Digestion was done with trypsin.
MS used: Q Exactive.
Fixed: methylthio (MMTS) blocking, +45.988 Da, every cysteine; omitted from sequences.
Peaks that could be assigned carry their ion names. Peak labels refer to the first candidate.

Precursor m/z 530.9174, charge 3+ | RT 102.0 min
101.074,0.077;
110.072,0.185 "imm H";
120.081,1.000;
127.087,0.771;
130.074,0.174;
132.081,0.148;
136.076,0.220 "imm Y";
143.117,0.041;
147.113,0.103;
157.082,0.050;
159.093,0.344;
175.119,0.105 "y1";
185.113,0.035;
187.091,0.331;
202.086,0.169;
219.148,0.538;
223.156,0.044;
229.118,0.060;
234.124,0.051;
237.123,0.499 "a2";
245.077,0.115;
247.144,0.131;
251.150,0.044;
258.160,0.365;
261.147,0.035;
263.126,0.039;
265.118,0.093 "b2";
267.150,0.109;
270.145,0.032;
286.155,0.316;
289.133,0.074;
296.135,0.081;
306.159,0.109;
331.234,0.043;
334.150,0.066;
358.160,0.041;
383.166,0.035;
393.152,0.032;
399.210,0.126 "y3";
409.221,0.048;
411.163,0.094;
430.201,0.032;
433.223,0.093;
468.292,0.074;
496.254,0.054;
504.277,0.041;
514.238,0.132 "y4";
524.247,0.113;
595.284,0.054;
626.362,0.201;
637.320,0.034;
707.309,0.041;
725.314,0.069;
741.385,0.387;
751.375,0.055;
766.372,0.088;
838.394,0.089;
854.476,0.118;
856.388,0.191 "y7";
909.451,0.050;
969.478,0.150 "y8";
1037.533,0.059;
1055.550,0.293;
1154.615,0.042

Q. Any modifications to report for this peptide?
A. Modifications to report: none.

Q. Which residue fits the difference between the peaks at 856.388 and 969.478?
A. The difference is 113.090, which corresponds to leucine or isoleucine (L/I), residue mass 113.084.

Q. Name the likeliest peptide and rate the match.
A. TYEDILDNLDSHR
Probability: 0.98
Likely co-fragmented peptide: VWFVSNIDGTHIAK [z=3] - y1 147.113, b2 286.155, y3 331.234, b3 433.223, y4 468.292, y6 626.362, y7 741.385, y8 854.476, y10 1055.550, y11 1154.615